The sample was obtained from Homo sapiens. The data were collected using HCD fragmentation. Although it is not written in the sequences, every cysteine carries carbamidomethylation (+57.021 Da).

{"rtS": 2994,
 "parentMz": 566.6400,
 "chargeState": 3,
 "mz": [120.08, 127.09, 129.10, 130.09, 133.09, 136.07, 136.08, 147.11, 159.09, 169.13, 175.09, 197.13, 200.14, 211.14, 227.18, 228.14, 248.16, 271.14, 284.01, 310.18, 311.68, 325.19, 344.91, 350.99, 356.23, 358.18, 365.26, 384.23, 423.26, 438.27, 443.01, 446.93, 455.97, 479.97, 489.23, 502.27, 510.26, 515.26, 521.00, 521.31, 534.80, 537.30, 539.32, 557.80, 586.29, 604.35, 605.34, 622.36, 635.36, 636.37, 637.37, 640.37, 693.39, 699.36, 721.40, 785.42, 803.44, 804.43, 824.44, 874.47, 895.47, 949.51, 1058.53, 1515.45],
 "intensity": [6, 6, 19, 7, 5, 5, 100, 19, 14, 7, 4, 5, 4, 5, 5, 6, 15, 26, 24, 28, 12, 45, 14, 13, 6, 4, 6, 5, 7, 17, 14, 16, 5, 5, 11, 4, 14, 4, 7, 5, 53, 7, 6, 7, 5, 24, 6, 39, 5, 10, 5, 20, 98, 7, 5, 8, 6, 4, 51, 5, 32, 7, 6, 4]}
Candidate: PVQLTTYAMGVNIYK
Posterior probability: 0.99
Alternatives: -
Molecular formula: C78H124N18O22S
Monoisotopic mass: 1696.8858 Da
Share of listed intensity explained: 62%
Backbone bonds with an ion: 13 of 14
From protein: Large ribosomal subunit protein mL54 (MRPL54, Q6P161)
Position in protein: 65-79
Precursor neutral mass: 1696.898 Da
Peak labels: y1 +K at 147.11, y2 +Y at 310.18, y3 +I at 423.26, y4 +N at 537.30, y5 +V at 636.37, y6 +G at 693.39, y7 +M at 824.44, y8 +A at 895.47, y9 +Y at 1058.53, b2 +PV at 197.13, b3 +Q at 325.19, b4 +L at 438.27, b5 +T at 539.32, b6 +T at 640.37, b7 +Y at 803.44, b8 +A at 874.47, y1-H2O at 129.10, y1-NH3 at 130.09, b5-H2O at 521.31, b6-H2O at 622.36, b7-H2O at 785.42, a2 at 169.13, int. VQ-CO at 200.14, int. VQ at 228.14, int. GVN at 271.14, int. GVNI at 384.23, imm(Y) at 136.08